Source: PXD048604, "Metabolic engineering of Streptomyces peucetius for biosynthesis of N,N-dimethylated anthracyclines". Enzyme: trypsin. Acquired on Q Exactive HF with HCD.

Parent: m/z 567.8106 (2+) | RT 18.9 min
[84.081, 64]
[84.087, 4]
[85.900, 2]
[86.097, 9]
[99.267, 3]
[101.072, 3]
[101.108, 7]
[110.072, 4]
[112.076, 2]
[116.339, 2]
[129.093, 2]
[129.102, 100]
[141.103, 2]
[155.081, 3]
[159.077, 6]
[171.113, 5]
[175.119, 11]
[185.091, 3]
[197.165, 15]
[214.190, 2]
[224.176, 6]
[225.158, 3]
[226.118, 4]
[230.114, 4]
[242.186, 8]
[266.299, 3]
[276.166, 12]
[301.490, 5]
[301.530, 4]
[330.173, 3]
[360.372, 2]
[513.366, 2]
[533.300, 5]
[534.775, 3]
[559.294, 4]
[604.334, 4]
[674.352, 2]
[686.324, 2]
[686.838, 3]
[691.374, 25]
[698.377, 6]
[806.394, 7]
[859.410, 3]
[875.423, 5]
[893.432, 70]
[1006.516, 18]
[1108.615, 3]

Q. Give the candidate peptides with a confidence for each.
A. KISDSASVTAR
Certainty: near certain

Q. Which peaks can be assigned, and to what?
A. 175.12 -> y1, 533.30 -> y5, 604.33 -> y6, 691.37 -> y7, 806.39 -> y8, 893.43 -> y9, 1006.52 -> y10, 242.19 -> b2, 330.17 -> y3-17, 674.35 -> y7-17, 875.42 -> y9-18, 224.18 -> b2-18, 225.16 -> b2-17, 101.11 -> a1, 214.19 -> a2, 559.29 -> parent-17^2+, 159.08 -> SA internal, 84.08 -> imm K-17, 86.10 -> imm L/I